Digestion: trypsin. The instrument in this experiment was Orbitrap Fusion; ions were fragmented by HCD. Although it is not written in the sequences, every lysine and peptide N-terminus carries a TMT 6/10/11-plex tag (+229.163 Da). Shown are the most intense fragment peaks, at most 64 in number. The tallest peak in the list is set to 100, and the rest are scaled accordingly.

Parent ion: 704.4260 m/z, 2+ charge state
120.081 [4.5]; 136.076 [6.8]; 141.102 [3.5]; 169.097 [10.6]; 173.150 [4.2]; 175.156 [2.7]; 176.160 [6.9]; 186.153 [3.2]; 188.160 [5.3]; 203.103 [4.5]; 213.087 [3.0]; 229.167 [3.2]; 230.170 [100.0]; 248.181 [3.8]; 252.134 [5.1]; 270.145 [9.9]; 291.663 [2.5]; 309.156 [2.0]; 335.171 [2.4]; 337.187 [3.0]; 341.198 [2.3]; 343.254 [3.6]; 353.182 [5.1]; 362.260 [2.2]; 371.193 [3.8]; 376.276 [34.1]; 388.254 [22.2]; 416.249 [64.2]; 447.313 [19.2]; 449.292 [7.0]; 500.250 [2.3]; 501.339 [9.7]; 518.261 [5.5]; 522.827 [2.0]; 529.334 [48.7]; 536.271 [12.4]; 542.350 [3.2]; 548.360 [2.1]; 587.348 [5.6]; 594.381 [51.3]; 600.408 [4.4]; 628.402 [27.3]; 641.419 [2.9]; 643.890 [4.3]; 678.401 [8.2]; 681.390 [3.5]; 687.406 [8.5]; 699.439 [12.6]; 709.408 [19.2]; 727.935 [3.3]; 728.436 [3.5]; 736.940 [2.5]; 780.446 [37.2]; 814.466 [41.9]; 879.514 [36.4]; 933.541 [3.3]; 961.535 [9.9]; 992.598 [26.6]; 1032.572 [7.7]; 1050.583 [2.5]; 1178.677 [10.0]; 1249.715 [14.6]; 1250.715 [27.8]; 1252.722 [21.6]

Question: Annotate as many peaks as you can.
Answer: 376.28 [y_1]; 447.31 [y_2]; 594.38 [y_3]; 709.41 [y_4]; 780.45 [y_5]; 879.51 [y_6]; 992.60 [y_7]; 416.25 [b_1]; 529.33 [b_2]; 628.40 [b_3]; 699.44 [b_4]; 814.47 [b_5]; 961.54 [b_6]; 1032.57 [b_7]; 388.25 [a_1]; 501.34 [a_2]; 600.41 [a_3]; 933.54 [a_6]; 120.08 [F immonium]; 230.17 [whole tag]

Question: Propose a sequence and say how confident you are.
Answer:
1) WIVADFAK (prob. 99%)